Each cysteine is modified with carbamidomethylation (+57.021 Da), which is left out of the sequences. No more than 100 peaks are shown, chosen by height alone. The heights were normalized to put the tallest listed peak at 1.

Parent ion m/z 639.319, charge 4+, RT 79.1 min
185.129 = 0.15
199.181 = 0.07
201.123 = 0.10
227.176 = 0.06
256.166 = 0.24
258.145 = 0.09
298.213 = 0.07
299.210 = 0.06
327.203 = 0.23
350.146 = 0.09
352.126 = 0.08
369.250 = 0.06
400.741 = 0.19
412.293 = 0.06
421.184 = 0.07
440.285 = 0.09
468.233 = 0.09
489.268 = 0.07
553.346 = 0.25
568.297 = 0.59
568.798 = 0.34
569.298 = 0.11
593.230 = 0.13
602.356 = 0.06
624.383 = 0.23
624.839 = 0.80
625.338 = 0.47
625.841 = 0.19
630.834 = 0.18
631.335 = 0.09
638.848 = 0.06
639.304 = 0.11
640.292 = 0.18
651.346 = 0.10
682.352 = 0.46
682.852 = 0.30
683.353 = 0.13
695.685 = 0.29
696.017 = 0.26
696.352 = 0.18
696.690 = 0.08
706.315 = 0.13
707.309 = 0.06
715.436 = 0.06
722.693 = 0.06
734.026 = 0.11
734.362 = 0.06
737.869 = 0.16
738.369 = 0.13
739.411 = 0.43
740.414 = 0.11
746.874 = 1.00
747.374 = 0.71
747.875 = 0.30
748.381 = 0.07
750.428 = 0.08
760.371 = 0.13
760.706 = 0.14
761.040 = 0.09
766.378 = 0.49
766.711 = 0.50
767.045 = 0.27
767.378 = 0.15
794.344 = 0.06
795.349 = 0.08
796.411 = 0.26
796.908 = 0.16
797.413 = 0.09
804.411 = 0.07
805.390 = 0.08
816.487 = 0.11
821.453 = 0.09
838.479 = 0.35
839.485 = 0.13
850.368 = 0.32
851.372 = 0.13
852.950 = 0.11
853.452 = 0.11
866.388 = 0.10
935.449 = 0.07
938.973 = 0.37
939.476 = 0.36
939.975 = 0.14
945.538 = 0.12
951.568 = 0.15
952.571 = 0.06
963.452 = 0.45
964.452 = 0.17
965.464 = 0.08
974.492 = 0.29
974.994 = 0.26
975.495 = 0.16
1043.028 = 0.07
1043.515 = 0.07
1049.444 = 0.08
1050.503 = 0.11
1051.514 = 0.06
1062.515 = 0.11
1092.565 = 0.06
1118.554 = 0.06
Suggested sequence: SGLPDHAGDLVEDIGYDRNEIIR
Posterior probability: 0.99
Lower-ranked matches: none
Modified residues: none
Molecular formula: C109H172N32O39
Share of listed intensity explained: 69%
Bond coverage: 12 of 22
Protein match: Serine hydrolase (F7D13_00315, A0ABX6ECN0)
Protein positions: 149-171
Measured neutral mass: 2553.247 Da
Residues whose order the peaks leave open: S1-L3, G8-D9, G15-D17, R18-R23
What each peak is: 199.18 int(II-CO), 227.18 int(II), 258.15 b3, 350.15 int(PDH), 400.74 y6(2+), 421.18 int(PDHA), 568.30 y9(2+), 568.80 y9(2+) iso1, 569.30 y9(2+) iso2, 593.23 int(PDHAGD), 624.84 y10(2+), 625.34 y10(2+) iso1, 625.84 y10(2+) iso2, 682.35 y11(2+), 682.85 y11(2+) iso1, 683.35 y11(2+) iso2, 695.69 y18(3+), 696.02 y18(3+) iso1, 696.35 y18(3+) iso2, 696.69 y18(3+) iso3, 734.03 y19(3+), 734.36 y19(3+) iso1, 737.87 y12-H2O(2+), 738.37 y12-H2O(2+) iso1, 746.87 y12(2+), 747.37 y12(2+) iso1, 747.88 y12(2+) iso2, 748.38 y12(2+) iso3, 766.38 y20(3+), 766.71 y20(3+) iso1, 767.05 y20(3+) iso2, 767.38 y20(3+) iso3, 796.41 y13(2+), 796.91 y13(2+) iso1, 797.41 y13(2+) iso2, 850.37 b9, 851.37 b9 iso1, 852.95 y14(2+), 853.45 y14(2+) iso1, 938.97 y16(2+), 939.48 y16(2+) iso1, 939.98 y16(2+) iso2, 963.45 b10, 964.45 b10 iso1, 965.46 b10 iso2, 974.49 y17(2+), 974.99 y17(2+) iso1, 975.50 y17(2+) iso2, 1043.03 y18(2+), 1062.52 b11, 1118.55 y9-NH3

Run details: The sample material stems from Methylocystis hydrogenophila. Digestion enzyme: trypsin. Acquired on Q Exactive.